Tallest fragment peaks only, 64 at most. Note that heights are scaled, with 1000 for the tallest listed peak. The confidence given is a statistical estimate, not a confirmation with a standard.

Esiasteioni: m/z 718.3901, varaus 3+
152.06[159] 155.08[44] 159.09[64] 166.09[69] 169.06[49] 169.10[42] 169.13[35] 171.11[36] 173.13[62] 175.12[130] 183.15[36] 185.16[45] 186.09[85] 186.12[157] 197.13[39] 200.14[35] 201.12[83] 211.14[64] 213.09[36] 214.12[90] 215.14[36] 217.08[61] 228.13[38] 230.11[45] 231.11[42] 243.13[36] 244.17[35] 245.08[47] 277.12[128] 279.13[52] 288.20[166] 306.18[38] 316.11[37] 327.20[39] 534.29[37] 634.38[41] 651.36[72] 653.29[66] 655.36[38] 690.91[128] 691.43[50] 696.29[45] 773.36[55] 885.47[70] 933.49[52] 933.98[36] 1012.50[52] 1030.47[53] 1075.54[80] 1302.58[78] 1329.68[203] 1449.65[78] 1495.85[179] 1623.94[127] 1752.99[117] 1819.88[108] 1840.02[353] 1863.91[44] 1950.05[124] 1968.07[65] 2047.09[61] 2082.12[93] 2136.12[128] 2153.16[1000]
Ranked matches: {"ANQSEKDILLRPELEELR": "99%"}
Mods: none
Formula: C92H157N27O32
Calculated monoisotopic mass: 2152.1488 Da
Error: -0.2 ppm
Bond coverage: 11 of 17
Protein: NADH-cytochrome b5 reductase 3 (Cyb5r3, Q9DCN2)
Species: Mus musculus
Measured neutral mass: 2152.148 Da
Residues whose order the peaks leave open: L9-R11, P12-E16
Annotation: 169.06 is b2-NH3, 175.12 is y1, 186.09 is b2, 288.20 is y2, 634.38 is y10 2+, 690.91 is y11 2+, 885.47 is y7, 933.49 is b16 2+, 1495.85 is y12, 1623.94 is y13, 1752.99 is y14, 1840.02 is y15, 1950.05 is y16-H2O, 1968.07 is y16, 2082.12 is y17, 2153.16 is precursor

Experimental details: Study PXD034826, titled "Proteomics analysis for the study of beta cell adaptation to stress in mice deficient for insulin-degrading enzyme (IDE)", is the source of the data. Taxonomy: Mus musculus. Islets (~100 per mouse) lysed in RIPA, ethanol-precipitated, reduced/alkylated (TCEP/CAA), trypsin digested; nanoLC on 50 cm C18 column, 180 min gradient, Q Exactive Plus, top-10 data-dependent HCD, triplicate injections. Sample details: strain: NOD; material: pancreatic islets. Digested with trypsin. Note that fragments of known charge are reported as if singly charged.